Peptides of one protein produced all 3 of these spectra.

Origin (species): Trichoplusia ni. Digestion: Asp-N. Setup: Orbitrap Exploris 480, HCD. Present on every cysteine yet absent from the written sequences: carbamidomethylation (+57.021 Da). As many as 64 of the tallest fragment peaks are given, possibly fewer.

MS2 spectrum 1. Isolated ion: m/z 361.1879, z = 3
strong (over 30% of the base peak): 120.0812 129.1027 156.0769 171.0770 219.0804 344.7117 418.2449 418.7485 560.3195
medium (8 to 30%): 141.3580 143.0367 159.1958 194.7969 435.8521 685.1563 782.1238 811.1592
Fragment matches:
120.0812 → imm(F)
156.0769 → y1
219.0804 → a2
344.7117 → y5^2
418.2449 → y6^2
418.7485 → y6^2 iso1
560.3195 → y4
Possible peptides:
  DMFKKLYH - high

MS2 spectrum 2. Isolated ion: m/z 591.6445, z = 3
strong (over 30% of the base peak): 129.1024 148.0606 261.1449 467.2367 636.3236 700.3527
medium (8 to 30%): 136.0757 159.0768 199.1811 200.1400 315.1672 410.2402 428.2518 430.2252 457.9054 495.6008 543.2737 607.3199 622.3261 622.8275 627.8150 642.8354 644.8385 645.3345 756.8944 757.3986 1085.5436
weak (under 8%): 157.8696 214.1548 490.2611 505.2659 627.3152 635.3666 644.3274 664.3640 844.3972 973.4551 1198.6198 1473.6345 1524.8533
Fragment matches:
136.0757 → imm(Y)
148.0606 → y1
159.0768 → a2
200.1400 → int. AK
261.1449 → y2
315.1672 → b3
410.2402 → b4-18
428.2518 → b4
622.3261 → y5-17
627.3152 → b11-18^2
627.8150 → b11-17^2
636.3236 → b11^2
644.3274 → b6
700.3527 → b12^2
756.8944 → b13^2
757.3986 → b13^2 iso1
Possible peptides:
  DAKLSEYAKQHQILE - high

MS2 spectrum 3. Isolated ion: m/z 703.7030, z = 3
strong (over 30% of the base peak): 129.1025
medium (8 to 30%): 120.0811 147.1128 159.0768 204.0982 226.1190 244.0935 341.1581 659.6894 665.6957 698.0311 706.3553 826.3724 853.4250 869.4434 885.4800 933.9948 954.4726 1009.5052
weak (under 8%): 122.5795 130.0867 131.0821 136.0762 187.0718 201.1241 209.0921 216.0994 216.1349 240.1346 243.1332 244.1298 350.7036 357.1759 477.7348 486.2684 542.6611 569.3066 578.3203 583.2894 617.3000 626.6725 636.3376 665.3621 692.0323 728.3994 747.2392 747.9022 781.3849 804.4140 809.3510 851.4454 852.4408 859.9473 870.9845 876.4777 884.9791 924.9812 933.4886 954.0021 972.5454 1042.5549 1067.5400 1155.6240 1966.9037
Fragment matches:
187.0718 → y2-17
204.0982 → y2
216.1349 → a2
226.1190 → b2-18
244.1298 → b2
341.1581 → y3
357.1759 → int. NEI
477.7348 → y8^2
486.2684 → b4
578.3203 → b10^2
583.2894 → y5
665.3621 → y17^3
665.6957 → y17^3 iso1
698.0311 → precursor-17^3
728.3994 → b6
747.9022 → y13^2
809.3510 → y7-17
826.3724 → y7
869.4434 → y15^2
884.9791 → b15^2
924.9812 → y16-17^2
933.4886 → y16^2
933.9948 → y16^2 iso1
954.4726 → y8
1042.5549 → b9
1067.5400 → y9
Possible peptides:
  DKKNEIINSLKNELEHAN - high

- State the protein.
  Nucleoprotein TPR (LOC113495827, A0A7E5VQQ7).